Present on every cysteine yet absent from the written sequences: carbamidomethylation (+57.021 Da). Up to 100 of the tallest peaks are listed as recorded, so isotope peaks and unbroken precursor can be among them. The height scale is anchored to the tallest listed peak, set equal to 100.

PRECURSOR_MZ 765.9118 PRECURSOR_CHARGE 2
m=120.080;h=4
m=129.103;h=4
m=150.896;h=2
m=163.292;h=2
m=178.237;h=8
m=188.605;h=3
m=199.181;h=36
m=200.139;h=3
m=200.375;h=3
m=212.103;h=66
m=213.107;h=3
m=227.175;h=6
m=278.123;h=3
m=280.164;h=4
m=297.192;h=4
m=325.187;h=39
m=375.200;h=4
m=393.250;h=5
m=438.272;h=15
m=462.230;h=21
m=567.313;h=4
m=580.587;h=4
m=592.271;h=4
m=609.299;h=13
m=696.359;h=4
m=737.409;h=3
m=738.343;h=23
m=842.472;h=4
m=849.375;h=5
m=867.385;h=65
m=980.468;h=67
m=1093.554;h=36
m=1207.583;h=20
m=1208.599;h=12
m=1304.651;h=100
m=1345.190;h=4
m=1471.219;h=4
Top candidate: IIPNIIEEFSNNK
Probability: 0.99
Theoretical neutral mass: 1529.8090 Da
Bonds covered: 8 of 12
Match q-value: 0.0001
Protein's organism: Trichoplusia ni
Neutral mass: 1529.809 Da
What each peak is: 120.080 [imm F], 129.103 [y1-H2O+], 199.181 [a2+], 212.103 [internal PN], 213.107 [internal PN isotope], 227.175 [b2+], 325.187 [internal IPN], 375.200 [y3+], 438.272 [b4+], 462.230 [y4+], 567.313 [internal PNIIE], 592.271 [y5-NH3+], 609.299 [y5+], 696.359 [internal PNIIEE], 738.343 [y6+], 849.375 [y7-H2O+], 867.385 [y7+], 980.468 [y8+], 1093.554 [y9+], 1304.651 [y11+]

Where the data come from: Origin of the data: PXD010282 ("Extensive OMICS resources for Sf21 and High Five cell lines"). The study covers Spodoptera frugiperda and Trichoplusia ni. The sample: strain: High Five; material: cells; extract: tryptic peptides, high pH reversed-phase prefractionated; method: MaxQuant Andromeda peak list, HCD FTMS. The peptides result from digestion with trypsin. Peaks come from MaxQuant's processed lists, in which most multiply charged fragments are given as 1+.